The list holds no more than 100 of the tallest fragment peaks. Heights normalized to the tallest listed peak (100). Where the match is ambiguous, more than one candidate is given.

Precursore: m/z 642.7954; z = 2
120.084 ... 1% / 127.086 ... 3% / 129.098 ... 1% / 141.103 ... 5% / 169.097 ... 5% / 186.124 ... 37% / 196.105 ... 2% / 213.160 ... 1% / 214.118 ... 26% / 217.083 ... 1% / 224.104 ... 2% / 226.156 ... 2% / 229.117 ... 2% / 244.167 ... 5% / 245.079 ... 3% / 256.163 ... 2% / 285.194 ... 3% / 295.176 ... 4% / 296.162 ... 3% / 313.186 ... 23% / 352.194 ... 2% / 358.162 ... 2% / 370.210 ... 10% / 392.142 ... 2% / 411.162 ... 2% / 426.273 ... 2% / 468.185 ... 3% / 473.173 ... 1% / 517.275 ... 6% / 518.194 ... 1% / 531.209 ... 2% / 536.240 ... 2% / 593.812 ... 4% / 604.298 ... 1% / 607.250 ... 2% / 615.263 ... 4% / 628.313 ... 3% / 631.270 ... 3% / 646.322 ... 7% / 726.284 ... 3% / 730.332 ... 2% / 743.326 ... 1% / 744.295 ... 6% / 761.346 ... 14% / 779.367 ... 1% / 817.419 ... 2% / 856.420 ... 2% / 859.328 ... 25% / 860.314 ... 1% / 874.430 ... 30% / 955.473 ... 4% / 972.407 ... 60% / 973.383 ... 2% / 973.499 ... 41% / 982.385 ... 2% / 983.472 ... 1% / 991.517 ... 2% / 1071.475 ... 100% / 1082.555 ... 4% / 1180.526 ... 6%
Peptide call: NVVLDEFGS(+79.97)PK (99%)
Chemical formula: C54H86N13O21P; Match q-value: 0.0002; Order not shown by the fragments: N1-V2, P10-K11
Ion assignments: 244.167 (y2); 411.162 (y3); 468.185 (y4); 615.263 (y5); 744.295 (y6); 859.328 (y7); 972.407 (y8); 1071.475 (y9); 536.240 (y9 2+); 214.118 (b2); 313.186 (b3); 426.273 (b4); 817.419 (b7); 874.430 (b8); 226.156 (y2-H2O); 370.210 (y4-H3PO4); 517.275 (y5-H3PO4); 646.322 (y6-H3PO4); 726.284 (y6-H2O); 761.346 (y7-H3PO4); 973.499 (y9-H3PO4); 196.105 (b2-H2O); 295.176 (b3-H2O); 296.162 (b3-NH3); 856.420 (b8-H2O); 186.124 (a2); 285.194 (a3); 593.812 (precursor-H3PO4 2+); 213.160 (internal VL); 217.083 (internal DE-CO); 229.117 (internal LD); 245.079 (internal DE); 358.162 (internal LDE); 392.142 (internal DEF)

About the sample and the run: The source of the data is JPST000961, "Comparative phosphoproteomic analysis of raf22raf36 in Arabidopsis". The sample comes from Arabidopsis thaliana. Proteins were cut into peptides with trypsin. Mass spectrometer used: TripleTOF 5600.